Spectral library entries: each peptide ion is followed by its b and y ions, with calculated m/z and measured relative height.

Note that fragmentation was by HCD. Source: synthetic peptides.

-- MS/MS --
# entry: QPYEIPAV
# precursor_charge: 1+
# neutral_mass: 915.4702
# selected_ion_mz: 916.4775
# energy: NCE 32
m/z          RA           assignment
======================================
226.119      14           b_2
286.176      100          y_3
389.182      27           b_3
399.260      16           y_4
518.225      59           b_4
631.309      27           b_5

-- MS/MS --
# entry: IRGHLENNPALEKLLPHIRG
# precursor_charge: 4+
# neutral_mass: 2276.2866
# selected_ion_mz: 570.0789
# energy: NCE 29
m/z          RA           assignment
======================================
232.640      6            b_4 2+
289.182      6            b_5 2+
290.172      24           y_5 2+
345.224      4            y_3
346.714      4            y_6 2+
353.703      20           b_6 2+
410.725      18           b_7 2+
448.610      20           y_12 3+
464.273      24           b_4
467.303      6            y_8 2+
467.746      52           b_8 2+
482.283      6            y_4
516.273      12           b_9 2+
529.298      16           b_14 3+
531.825      6            y_9 2+
551.791      18           b_10 2+
566.993      4            b_15 3+
577.357      8            b_5
579.336      100          y_5
588.367      12           y_10 2+
608.333      10           b_11 2+
623.885      10           y_11 2+
672.411      48           y_12 2+
692.420      18           y_6
706.399      8            b_6
729.433      6            y_13 2+
736.902      6            b_13 2+
786.454      12           y_14 2+
793.444      6            b_14 2+
805.504      14           y_7
820.442      6            b_7
849.986      2            b_15 2+
850.976      8            y_15 2+
933.599      4            y_8
934.485      12           b_8
1062.642     4            y_9

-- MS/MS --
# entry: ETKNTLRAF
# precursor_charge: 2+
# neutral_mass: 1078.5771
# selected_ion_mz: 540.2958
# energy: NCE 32
m/z          RA           assignment
======================================
166.086      9            y_1
231.098      3            b_2
237.123      2            y_2
393.224      16           y_3
422.238      2            b_7 2+
425.251      32           y_7 2+
457.756      9            b_8 2+
473.235      2            b_4
475.775      13           y_8 2+
506.309      17           y_4
607.356      47           y_5
721.399      100          y_6
849.494      20           y_7
914.505      4            b_8

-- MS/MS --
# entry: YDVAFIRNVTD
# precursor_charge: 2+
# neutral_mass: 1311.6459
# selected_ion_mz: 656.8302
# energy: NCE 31
m/z          RA           assignment
======================================
134.045      4            y_1
235.092      34           y_2
279.098      100          b_2
378.166      46           b_3
449.203      10           b_4
490.253      4            b_8 2+
590.311      2            b_10 2+
596.271      3            b_5
604.305      27           y_5
717.389      42           y_6
864.457      82           y_7
865.457      35           b_7
935.495      92           y_8
979.500      13           b_8
1034.563     34           y_9
1078.568     16           b_9
1149.590     14           y_10